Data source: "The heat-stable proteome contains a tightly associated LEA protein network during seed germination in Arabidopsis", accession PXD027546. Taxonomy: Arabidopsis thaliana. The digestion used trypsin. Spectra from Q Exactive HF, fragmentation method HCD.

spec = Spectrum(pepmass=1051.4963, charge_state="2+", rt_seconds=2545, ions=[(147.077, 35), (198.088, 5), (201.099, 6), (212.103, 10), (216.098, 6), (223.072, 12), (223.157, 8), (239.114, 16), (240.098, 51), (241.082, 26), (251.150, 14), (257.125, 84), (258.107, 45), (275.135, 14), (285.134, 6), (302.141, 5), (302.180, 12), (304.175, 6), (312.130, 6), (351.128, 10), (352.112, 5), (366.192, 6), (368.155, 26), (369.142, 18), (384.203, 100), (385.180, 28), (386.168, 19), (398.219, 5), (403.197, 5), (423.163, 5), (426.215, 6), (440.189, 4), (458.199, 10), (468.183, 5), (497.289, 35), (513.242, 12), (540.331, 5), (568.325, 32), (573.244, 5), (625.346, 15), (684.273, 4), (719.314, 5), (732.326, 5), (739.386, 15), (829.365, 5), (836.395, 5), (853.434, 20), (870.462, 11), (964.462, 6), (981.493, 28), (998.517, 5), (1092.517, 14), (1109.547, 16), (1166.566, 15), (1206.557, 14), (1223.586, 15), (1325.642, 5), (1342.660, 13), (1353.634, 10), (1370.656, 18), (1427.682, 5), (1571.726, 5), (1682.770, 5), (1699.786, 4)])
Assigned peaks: 147.077 y1; 275.135 y2; 403.197 y3; 732.326 y7; 384.203 b3; 497.289 b4; 568.325 b5; 625.346 b6; 739.386 b7; 853.434 b8; 981.493 b9; 1109.547 b10; 1166.566 b11; 1223.586 b12; 1370.656 b13; 1427.682 b14; 1571.726 b16; 1699.786 b17; 257.125 y2-H2O; 258.107 y2-NH3; 385.180 y3-H2O; 386.168 y3-NH3; 513.242 y4-H2O; 366.192 b3-H2O; 836.395 b8-NH3; 964.462 b9-NH3; 1092.517 b10-NH3; 1206.557 b12-NH3; 1353.634 b13-NH3; 1682.770 b17-NH3; 540.331 a5; 1342.660 a13; 198.088 internal SQ-H2O; 216.098 internal SQ; 223.157 internal HL-CO; 251.150 internal HL; 285.134 internal FH; 398.219 internal FHL
Best candidate: VFHLAGNNQQGGFGGSQQQQ [very high]
Formula: C89H132N30O30
Mass error: +2.6 ppm
Observed mass: 2100.978 Da
Termini: one end was not made by the enzyme
Stretches of unproven order: V1-H3, G15-S16